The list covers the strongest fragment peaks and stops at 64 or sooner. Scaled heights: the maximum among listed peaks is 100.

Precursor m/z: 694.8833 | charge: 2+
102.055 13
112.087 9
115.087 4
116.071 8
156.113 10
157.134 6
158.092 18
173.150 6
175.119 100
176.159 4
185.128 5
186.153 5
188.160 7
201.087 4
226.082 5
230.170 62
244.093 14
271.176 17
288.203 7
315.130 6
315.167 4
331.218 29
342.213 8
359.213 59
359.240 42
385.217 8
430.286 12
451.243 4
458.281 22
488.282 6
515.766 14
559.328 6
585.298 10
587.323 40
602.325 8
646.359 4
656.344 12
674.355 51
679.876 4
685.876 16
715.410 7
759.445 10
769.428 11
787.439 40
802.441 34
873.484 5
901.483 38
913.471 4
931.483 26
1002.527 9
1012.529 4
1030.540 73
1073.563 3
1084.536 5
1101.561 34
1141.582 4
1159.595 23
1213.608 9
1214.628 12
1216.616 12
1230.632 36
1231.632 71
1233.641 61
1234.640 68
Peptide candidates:
#1 [TMT6plex]-EVESLNEALR: firm
Molecular formula: C56[13C]4H102N15[15N]O21; Calculated mass: 1387.7510 Da; Mass error: +0.8 ppm; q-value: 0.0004
Annotated peaks: 175.119 y1 | 288.203 y2 | 359.240 y3 | 488.282 y4 | 602.325 y5 | 715.410 y6 | 802.441 y7 | 931.483 y8 | 359.213 b1 | 458.281 b2 | 587.323 b3 | 674.355 b4 | 787.439 b5 | 901.483 b6 | 1101.561 b8 | 158.092 y1-NH3 | 271.176 y2-NH3 | 342.213 y3-NH3 | 585.298 y5-NH3 | 913.471 y8-H2O | 656.344 b4-H2O | 769.428 b5-H2O | 1084.536 b8-NH3 | 331.218 a1 | 430.286 a2 | 559.328 a3 | 646.359 a4 | 759.445 a5 | 873.484 a6 | 1073.563 a8 | 685.876 p-H2O 2+ | 157.134 internal AL-CO | 185.128 internal AL | 201.087 internal EA | 226.082 internal NE-H2O | 244.093 internal NE | 315.130 internal NEA | 315.167 internal SLN | 102.055 Imm-E | 112.087 Imm-R-NH3 | 230.170 intact tag

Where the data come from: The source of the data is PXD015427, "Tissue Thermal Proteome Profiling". The sample material stems from Rattus norvegicus. Proteolysis was carried out with trypsin. Acquisition: HCD on Q Exactive.